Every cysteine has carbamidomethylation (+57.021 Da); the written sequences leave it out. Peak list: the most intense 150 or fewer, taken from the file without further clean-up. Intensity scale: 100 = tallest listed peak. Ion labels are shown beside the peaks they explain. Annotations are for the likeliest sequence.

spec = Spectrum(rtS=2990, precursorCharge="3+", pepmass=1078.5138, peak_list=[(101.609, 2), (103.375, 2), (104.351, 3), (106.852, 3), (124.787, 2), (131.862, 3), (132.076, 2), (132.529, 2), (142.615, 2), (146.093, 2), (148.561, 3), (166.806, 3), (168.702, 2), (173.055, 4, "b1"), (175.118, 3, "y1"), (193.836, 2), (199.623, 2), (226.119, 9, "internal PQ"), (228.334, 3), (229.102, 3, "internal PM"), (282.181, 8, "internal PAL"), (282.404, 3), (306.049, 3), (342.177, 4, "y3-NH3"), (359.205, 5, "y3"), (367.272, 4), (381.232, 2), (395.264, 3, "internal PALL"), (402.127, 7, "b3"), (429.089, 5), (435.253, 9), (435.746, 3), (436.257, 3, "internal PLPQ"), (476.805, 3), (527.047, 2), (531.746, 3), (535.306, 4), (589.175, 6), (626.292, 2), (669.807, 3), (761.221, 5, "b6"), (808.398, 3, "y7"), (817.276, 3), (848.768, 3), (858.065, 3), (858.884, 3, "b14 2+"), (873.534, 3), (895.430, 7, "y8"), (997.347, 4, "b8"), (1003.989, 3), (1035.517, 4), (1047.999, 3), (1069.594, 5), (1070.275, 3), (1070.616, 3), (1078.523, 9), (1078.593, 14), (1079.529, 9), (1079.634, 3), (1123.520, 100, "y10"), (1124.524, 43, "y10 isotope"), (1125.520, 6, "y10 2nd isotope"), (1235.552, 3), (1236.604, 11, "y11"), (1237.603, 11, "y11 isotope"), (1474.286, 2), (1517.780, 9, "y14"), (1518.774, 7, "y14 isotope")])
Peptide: (carb)-ENDEDDVHQRPLPQPALLPMSSNTFPSR
How sure: probable, 90%
Elemental formula: C137H213N41O48S
Precursor mass error: -0.4 ppm
Intensity explained: 61%
Protein: Lymphocyte cytosolic protein 2 (LCP2, Q13094)
Position in protein: 318-345
Taxon: Homo sapiens
Measured neutral mass: 3232.520 Da

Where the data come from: The sample was sourced from Homo sapiens. Sample conditions: clinical group: histologically normal; time: adult; material: CD4+ T cells; extract: basic reversed-phase peptide fractionation; method: basic reversed-phase fractionation, LTQ Orbitrap Velos; fraction: 21. The peptides result from digestion with trypsin. Precursors were fragmented using HCD.